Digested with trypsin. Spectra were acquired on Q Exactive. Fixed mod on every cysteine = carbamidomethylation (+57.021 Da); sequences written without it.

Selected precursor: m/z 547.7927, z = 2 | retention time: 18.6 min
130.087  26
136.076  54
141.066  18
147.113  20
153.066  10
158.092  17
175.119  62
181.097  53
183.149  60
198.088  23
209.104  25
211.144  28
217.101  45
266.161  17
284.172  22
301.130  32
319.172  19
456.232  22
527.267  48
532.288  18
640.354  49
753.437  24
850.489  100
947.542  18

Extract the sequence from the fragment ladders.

Precursor m/z 547.7927 at 2+ works out to 1093.571 Da neutral mass.

y ladder, read from the C-terminal end, beginning with water plus a proton (19.018):
y1 175.119: +156.101 = R
y3 319.172: +144.053 = a gap, perhaps G + S
y4 456.232: +137.060 = H
y5 527.267: +71.035 = A
y6 640.354: +113.087 = L/I
y7 753.437: +113.083 = L/I
y8 850.489: +97.052 = P
y9 947.542: +97.053 = P
The whole peptide (MH+) lies 147.04 above the last y ion, matching M(+15.99)

That gives M[+15.9949]PPLLAH[144.053 Da]R; these steps do not settle the rest. I and L are not distinguished.

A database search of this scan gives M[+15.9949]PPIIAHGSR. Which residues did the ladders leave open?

Gap 144.053 -> GS (144.053)
Its calculated mass is 1093.570 Da, and the precursor gives 1093.571.

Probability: 99%
Assignments: y1-NH3 (158.09), y1 (175.12), b2-CH4SO (181.10), int PI-CO (183.15), int AH (209.10), int PI (211.14), a2 (217.10), y3 (319.17), y4 (456.23), y5 (527.27), y6 (640.35), y7 (753.44), y8 (850.49), y9 (947.54)